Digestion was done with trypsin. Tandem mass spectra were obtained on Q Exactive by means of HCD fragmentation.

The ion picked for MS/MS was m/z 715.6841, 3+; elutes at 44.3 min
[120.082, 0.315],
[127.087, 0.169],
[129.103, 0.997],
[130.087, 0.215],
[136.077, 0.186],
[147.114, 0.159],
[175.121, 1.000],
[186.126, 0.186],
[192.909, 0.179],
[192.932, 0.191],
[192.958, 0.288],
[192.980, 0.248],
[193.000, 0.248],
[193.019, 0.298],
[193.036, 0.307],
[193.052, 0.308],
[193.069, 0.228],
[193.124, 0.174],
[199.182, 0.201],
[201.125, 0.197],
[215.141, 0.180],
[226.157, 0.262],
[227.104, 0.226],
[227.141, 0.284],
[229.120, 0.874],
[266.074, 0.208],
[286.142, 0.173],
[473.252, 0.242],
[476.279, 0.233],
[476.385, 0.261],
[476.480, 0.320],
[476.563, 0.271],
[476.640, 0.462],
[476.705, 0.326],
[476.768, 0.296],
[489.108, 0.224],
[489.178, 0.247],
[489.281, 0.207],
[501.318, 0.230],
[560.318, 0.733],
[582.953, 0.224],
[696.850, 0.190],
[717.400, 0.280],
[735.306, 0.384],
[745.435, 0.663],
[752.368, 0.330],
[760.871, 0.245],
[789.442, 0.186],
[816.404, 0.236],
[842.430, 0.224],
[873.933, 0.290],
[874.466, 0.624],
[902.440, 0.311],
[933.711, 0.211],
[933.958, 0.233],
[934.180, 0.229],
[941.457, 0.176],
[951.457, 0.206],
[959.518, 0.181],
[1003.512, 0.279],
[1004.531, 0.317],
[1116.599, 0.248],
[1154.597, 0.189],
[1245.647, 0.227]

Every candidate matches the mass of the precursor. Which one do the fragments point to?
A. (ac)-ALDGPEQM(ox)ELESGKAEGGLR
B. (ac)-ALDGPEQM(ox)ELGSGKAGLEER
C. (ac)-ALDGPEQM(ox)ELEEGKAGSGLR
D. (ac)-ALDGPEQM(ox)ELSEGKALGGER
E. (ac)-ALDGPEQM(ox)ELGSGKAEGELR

Best fit: C
Matching b and y ions: 10 for A, 9 for B, 13 for C, 9 for D and 9 for E.

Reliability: very high, 99%
Assignments:
y1	175.121
y6	560.318
y8	745.435
y9	874.466
y14-NH3++	752.368
y17++	902.440
y16++	873.933
b2	227.141
y10	1003.512
y11	1116.599
y14++	760.871
y15-H2O++	816.404
y12	1245.647
y5	489.281
y13++	696.850
internal LDG	286.142